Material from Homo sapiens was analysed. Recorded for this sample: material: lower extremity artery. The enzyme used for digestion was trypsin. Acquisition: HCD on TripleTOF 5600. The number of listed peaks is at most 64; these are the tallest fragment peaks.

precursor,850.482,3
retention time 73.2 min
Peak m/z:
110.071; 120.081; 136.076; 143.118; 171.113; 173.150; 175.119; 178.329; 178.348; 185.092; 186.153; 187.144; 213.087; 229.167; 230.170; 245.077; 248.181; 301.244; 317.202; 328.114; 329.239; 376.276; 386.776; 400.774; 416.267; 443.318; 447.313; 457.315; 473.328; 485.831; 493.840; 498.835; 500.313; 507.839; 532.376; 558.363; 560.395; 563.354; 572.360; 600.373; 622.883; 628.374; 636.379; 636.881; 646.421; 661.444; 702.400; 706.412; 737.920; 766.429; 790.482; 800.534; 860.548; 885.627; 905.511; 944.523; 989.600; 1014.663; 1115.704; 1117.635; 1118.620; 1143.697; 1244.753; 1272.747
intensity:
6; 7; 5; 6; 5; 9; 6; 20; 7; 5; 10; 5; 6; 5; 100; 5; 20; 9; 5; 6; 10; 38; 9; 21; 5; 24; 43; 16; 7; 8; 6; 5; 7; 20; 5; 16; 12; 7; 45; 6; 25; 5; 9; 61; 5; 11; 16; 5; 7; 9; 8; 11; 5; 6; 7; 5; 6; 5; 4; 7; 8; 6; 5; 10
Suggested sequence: [TMT6plex]-VK[TMT6plex]NLTEEMAGLDETIAK[TMT6plex] [90%]
Elemental formula: C103[13C]12H196N23[15N]3O35S; Monoisotopic mass: 2548.4391 Da; Cleavages seen: 15 of 16; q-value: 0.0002; Observed mass: 2548.424 Da; Residues whose order the peaks leave open: K2-N3
Explained peaks:
376.28	y1+
447.31	y2+
560.40	y3+
661.44	y4+
790.48	y5+
905.51	y6+
329.24	b1+
800.53	b3+
400.77	b3++
457.32	b4++
1014.66	b5+
507.84	b5++
572.36	b6++
1272.75	b7+
636.88	b7++
702.40	b8++
737.92	b9++
766.43	b10++
498.84	b5-H2O++
563.35	b6-H2O++
628.37	b7-NH3++
301.24	a1+
1244.75	a7+
143.12	internal-GL-CO
171.11	internal-GL
245.08	internal-DE
230.17	cleaved tag